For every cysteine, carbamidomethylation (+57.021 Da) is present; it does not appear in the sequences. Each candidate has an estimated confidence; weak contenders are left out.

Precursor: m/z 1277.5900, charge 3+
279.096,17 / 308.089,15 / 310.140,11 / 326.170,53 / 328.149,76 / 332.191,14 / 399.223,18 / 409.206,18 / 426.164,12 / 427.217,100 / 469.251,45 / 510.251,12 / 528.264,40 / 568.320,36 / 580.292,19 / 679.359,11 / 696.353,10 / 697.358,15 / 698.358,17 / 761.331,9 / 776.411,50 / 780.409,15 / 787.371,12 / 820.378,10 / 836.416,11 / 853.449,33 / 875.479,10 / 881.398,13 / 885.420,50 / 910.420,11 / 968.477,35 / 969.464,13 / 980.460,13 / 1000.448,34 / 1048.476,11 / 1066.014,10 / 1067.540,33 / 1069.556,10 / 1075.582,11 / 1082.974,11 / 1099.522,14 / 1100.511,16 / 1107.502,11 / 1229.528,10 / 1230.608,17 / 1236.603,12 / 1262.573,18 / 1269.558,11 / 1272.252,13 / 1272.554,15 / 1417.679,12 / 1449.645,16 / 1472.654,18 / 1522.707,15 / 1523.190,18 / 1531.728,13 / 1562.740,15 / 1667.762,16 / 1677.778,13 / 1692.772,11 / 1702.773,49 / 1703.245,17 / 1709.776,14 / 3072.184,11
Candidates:
#1 [Acetyl]-TPEVTCVVVDVSQEDPEVQFNWYVDGVEVHNAK 0.90
Chemical formula: C169H252N42O58S; Source protein: Immunoglobulin heavy constant gamma 4 (IGHG4, P01861); Protein positions: 136-168; Protein's organism: Homo sapiens; Measured neutral mass: 3829.748 Da
Fragment ions: 332.19 y(3); 469.25 y(4); 568.32 y(5); 697.36 y(6); 853.45 y(8); 968.48 y(9); 1067.54 y(10); 1230.61 y(11); 1677.78 y(14); 1066.01 y(18)(2+); 836.42 y(8)-NH3; 910.42 b(8)-H2O; 326.17 int. PEV; 427.22 int. PEVT

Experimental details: This one is from Homo sapiens. Sample conditions: material: serum antibodies; extract: desmoglein affinity column unbound fraction; method: LC-MS/MS, Q Exactive Plus. The digest was prepared with trypsin. Fragmentation = HCD.